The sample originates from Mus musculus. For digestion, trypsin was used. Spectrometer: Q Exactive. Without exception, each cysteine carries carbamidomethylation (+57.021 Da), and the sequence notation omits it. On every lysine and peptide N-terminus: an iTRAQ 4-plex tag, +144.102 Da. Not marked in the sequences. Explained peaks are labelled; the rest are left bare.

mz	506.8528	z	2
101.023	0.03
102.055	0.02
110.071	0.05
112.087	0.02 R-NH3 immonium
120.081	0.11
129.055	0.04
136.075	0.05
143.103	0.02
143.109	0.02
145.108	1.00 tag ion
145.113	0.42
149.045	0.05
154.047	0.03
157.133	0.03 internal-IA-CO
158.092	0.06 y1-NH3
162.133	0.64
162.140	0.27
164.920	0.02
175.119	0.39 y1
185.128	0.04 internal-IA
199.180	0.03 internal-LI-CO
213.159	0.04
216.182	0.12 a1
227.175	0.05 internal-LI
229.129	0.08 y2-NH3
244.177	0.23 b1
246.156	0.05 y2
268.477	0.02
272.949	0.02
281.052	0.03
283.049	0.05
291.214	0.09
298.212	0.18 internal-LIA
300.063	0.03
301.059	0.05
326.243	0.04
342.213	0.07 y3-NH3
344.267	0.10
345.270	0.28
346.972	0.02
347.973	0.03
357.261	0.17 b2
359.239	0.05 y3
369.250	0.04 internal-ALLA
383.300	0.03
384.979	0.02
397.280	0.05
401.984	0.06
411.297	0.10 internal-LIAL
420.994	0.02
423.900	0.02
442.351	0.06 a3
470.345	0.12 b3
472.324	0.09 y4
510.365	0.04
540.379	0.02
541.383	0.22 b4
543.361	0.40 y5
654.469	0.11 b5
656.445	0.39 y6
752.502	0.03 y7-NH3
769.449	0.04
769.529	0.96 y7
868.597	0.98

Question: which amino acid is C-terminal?
Arginine (R).

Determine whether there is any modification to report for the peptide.
No, none to report.

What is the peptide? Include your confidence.
VLIALLAR [0.99]

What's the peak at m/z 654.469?
Identity of m/z 654.469: b5 - the first 5 residues (VLIAL), charge 1+.